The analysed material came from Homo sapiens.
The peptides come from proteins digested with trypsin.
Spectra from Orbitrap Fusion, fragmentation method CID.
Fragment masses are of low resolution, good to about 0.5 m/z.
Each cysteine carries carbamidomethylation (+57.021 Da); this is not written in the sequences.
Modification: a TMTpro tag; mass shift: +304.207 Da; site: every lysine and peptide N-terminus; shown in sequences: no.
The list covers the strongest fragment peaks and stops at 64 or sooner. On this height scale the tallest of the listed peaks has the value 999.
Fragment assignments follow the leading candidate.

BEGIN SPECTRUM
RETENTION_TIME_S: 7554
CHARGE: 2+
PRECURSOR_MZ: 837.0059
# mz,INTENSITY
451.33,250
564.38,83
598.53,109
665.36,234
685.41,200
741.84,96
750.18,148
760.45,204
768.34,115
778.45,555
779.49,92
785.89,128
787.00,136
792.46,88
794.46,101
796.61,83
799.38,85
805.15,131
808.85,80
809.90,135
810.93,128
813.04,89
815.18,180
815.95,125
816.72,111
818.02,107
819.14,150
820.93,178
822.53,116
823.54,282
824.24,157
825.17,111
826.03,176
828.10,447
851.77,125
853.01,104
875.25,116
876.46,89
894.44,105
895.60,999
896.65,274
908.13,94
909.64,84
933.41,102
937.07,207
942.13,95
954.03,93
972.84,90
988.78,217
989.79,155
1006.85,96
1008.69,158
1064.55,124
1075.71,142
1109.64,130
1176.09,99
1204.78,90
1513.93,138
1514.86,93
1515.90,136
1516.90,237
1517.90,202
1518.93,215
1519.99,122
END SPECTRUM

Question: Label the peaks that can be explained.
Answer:
* 451.33 = y_1 +K
* 598.53 = y_2 +F
* 685.41 = y_3 +S
* 895.60 = y_5 +PL
* 1008.69 = y_6 +L
* 1109.64 = y_7 +T
* 564.38 = b_3 +STA
* 665.36 = b_4 +T
* 778.45 = b_5 +L
* 1075.71 = b_8 +PLS
* 760.45 = b_5-H2O
* 1204.78 = b_9-H2O
* 828.10 = parent-H2O(2+)
* 779.49 = b_5+i
* 896.65 = y_5+i

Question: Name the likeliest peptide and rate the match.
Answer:
1. STATLPLSFK (very strong)

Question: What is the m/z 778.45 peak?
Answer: The signal at m/z 778.45 corresponds to b_5, namely the first 5 residues (STATL), charge 1+.

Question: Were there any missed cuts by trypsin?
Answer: No.

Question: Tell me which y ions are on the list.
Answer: y1, y2, y3, y5, y6 and y7.

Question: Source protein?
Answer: Muscarinic acetylcholine receptor M3 (CHRM3, P20309), residues 450 to 459.